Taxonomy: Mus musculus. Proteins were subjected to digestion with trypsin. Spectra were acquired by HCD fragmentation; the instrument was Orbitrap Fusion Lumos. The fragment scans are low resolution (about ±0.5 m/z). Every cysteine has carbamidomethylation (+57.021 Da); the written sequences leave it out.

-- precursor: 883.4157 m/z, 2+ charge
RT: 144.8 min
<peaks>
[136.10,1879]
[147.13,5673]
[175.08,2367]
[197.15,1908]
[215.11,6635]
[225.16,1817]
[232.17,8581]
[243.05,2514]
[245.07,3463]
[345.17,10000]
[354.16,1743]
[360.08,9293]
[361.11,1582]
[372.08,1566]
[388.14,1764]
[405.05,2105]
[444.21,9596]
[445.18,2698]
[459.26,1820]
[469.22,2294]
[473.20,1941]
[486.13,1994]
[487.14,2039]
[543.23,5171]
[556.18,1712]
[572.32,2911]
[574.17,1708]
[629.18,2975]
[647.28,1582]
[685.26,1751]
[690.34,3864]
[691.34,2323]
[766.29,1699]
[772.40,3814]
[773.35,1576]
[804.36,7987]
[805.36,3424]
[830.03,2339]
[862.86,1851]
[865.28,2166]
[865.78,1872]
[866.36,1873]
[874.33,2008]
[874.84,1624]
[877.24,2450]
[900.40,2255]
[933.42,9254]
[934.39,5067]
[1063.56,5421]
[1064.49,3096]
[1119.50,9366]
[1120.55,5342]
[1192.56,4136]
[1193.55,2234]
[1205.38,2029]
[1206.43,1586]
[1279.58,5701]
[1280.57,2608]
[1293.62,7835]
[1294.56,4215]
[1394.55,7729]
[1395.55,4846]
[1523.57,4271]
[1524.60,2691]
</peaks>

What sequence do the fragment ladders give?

The uncharged mass of the precursor at m/z 883.4157 (2+) is 1764.817 Da.

The y series is read from the C-terminus and starts from water plus a proton (19.018):
y1 175.08: +156.06 = R
y2 232.17: +57.09 = G
y3 345.17: +113.00 = L/I
y4 444.21: +99.04 = V
y5 543.23: +99.02 = V
y6 690.34: +147.11 = F
y7 804.36: +114.02 = N
y8 933.42: +129.06 = E
y9 1119.50: +186.08 = W
y10 1279.58: +160.08 = C(+57.02)
y11 1394.55: +114.97 = D
y12 1523.57: +129.02 = E
Remainder from the last y ion to MH+: 242.25 = tentatively E + L/I, or K/Q + N, order unknown

We read the b series from the N-terminus, starting from a proton (1.007):
b2 243.05: +242.04 = tentatively E + L/I, or K/Q + N, order unknown
b3 372.08: +129.03 = E
b4 487.14: +115.06 = D
b5 647.28: +160.14 = C(+57.02)

These singly charged ions give only part of the sequence: <242.04>EDCWENFVVLGR. Read L as L or I.

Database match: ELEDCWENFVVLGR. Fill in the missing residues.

The gap of 242.04 is EL, calculated 242.127.
The whole peptide comes to 1764.814 Da, against 1764.817 measured.

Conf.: high, 99%
Annotated peaks:
y_1 175.08
a_2 215.11
b_2-H2O 225.16
y_2 232.17
b_2 243.05
y_3 345.17
b_3-H2O 354.16
b_3 372.08
y_4 444.21
y_4 isotope 445.18
b_4-H2O 469.22
b_4 487.14
y_5 543.23
b_5-H2O 629.18
b_5 647.28
y_6 690.34
y_7 804.36
y_7 isotope 805.36
prec-H2O++ 874.33
y_8 933.42
y_8 isotope 934.39
y_9 1119.50
y_9 isotope 1120.55
b_9-H2O 1205.38
b_9-H2O isotope 1206.43
y_10 1279.58
y_10 isotope 1280.57
y_11 1394.55
y_11 isotope 1395.55
y_12 1523.57
y_12 isotope 1524.60